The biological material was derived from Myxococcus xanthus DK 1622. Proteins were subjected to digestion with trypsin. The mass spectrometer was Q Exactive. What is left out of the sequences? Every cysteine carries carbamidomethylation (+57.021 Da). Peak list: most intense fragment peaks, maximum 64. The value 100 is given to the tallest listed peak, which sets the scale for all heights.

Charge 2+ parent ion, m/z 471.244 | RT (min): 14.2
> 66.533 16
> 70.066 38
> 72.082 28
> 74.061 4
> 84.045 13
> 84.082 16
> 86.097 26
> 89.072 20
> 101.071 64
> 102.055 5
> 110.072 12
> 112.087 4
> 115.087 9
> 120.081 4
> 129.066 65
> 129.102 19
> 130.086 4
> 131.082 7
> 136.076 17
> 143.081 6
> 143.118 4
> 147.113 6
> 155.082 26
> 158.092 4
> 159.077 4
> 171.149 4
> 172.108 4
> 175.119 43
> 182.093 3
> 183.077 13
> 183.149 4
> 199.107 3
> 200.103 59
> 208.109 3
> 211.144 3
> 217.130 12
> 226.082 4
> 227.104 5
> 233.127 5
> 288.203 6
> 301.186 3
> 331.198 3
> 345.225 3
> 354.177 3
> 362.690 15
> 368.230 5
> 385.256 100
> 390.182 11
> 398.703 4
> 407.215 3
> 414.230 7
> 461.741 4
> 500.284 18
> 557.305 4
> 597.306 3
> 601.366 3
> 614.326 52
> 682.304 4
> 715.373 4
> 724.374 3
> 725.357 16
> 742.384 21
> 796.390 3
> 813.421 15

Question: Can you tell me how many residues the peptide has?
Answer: Residue count: 9.

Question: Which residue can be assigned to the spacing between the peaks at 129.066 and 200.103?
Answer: Gap of 71.037 observed, consistent with residue mass 71.037 for alanine (A).

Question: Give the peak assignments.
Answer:
m/z 175.119: y1 +R
m/z 288.203: y2 +L
m/z 385.256: y3 +P
m/z 500.284: y4 +D
m/z 614.326: y5 +N
m/z 742.384: y6 +Q
m/z 813.421: y7 +A
m/z 407.215: y7^2
m/z 129.066: b2 +GA
m/z 200.103: b3 +A
m/z 158.092: y1-17
m/z 368.230: y3-17
m/z 724.374: y6-18
m/z 725.357: y6-17
m/z 362.690: y6-18^2
m/z 796.390: y7-17
m/z 398.703: y7-17^2
m/z 182.093: b3-18
m/z 101.071: a2
m/z 172.108: a3
m/z 115.087: internal AA-28
m/z 143.081: internal AA
m/z 183.149: internal PL-28
m/z 211.144: internal PL
m/z 70.066: immonium P
m/z 84.045: immonium Q-17
m/z 86.097: immonium L/I
m/z 112.087: immonium R-17

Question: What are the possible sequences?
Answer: GAAQNDPLR (confident)

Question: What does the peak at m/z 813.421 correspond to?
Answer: What appears at m/z 813.421 is y7, namely the last 7 residues (AQNDPLR), charge 1+.